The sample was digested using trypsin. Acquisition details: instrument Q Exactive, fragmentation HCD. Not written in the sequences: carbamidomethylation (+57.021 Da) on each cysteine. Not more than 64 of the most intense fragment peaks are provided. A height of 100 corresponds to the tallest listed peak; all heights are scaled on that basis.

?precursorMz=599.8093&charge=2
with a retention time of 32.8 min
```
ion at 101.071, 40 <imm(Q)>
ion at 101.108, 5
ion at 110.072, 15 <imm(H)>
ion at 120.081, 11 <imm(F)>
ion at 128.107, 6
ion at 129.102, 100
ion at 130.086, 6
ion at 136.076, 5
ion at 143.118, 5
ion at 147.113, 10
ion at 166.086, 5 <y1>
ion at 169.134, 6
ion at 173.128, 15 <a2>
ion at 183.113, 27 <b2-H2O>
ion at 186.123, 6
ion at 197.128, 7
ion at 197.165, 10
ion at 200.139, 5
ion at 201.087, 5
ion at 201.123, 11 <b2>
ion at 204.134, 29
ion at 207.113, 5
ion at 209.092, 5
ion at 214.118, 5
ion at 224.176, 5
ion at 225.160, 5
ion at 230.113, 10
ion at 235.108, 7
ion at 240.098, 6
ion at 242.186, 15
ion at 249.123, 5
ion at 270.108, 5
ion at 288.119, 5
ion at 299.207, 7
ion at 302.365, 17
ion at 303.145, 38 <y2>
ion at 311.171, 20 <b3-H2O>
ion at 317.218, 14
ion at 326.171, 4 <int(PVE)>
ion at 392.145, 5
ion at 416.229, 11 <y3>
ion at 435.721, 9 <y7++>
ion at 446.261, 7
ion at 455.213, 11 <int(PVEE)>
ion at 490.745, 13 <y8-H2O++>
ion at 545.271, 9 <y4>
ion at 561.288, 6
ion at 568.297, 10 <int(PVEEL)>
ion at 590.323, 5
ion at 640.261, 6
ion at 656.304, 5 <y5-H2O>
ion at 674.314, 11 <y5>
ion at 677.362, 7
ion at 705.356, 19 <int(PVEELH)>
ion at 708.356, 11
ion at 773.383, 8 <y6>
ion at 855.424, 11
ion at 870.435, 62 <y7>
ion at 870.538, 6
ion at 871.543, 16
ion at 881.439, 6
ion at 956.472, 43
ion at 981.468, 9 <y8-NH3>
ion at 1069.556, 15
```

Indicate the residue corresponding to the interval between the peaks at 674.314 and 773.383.
The distance between the peaks is 99.069, which fits the residue mass of valine (V), 99.068.

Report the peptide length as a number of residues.
Residues: 10.

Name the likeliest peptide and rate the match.
* VTQPVEELHF: 99%

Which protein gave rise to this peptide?
Type II secretion system protein L (lspL, A0A378K954), residues 84 to 93; it is shared, with other genes numbering 4.

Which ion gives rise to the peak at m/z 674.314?
The m/z 674.314 peak is y5, meaning the last 5 residues (EELHF), charge 1+.

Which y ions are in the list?
y1, y2, y3, y4, y5, y6 and y7.